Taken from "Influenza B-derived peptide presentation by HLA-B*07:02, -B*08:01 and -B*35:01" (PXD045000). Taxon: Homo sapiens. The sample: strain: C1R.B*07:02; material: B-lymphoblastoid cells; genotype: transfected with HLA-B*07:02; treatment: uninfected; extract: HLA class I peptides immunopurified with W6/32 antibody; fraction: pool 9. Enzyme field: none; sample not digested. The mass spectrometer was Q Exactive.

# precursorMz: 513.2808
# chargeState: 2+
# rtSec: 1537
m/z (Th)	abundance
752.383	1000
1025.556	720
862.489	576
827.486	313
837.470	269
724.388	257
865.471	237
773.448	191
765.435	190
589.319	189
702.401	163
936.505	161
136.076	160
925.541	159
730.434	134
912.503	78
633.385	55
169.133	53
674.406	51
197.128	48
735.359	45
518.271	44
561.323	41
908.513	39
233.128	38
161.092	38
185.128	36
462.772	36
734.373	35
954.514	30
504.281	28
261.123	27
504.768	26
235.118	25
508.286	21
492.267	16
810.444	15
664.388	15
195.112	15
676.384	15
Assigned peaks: 161.092: y2 +AA; 508.286: y5 +PHI; 664.388: y6 +R; 765.435: y7 +T; 862.489: y8 +P; 261.123: b2 +YP; 518.271: b4 +TR; 752.383: b6 +PH; 865.471: b7 +I; 936.505: b8 +A; 734.373: b6-H2O; 735.359: b6-NH3; 233.128: a2; 724.388: a6; 837.470: a7; 908.513: a8; 504.768: precursor-NH3++; 1025.556: precursor; 185.128: internal-IA; 235.118: internal-PH; 492.267: internal-TRPH; 589.319: internal-PTRPH; 702.401: internal-PTRPHI; 136.076: imm Y
Best hit: YPTRPHIAA (secure)
Calculated mass: 1024.5454 Da; Explained intensity: 77%; Observed mass: 1024.547 Da